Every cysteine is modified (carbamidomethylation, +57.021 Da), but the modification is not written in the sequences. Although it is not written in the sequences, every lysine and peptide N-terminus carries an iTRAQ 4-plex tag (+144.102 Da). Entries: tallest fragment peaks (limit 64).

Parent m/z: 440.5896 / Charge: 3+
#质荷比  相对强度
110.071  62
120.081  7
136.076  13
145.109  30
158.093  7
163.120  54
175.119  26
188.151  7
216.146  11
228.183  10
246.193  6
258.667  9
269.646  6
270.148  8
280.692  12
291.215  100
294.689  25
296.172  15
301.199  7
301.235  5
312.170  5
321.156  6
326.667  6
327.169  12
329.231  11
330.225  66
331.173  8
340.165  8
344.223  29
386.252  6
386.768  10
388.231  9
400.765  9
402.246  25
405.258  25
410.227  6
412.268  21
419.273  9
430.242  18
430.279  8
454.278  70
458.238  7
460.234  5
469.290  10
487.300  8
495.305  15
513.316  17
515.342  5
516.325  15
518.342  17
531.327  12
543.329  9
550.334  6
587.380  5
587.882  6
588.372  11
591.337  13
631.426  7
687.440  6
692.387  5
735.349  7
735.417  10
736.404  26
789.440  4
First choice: ALTTPTHYK, 99%
Error: -1.4 ppm | Matched intensity: 40% | Bonds covered: 8 of 8 | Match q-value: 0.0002 | Source protein: Nuclear pore complex protein Nup98-Nup96 (Nup98, Q6PFD9) | Position in protein: 543-551 | Stretches of unproven order: none
Fragment ions: immonium H = 110.071, immonium Y = 136.076, cleaved tag = 145.109, a1 = 188.151, b1 = 216.146, y1 = 291.215, y3^2 = 296.172, a2 = 301.235, b2 = 329.231, b3-H2O = 412.268, b3 = 430.279, y2 = 454.278, b4-H2O = 513.316, b4 = 531.327, y3 = 591.337, y4 = 692.387, y5 = 789.440

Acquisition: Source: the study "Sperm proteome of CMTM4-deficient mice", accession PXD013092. In terms of species, the sample is from Mus musculus. The sample: material: sperm; itraq mix: Cmtm4 knockout and wild type. Protein digestion was performed with trypsin. These spectra were measured on Q Exactive.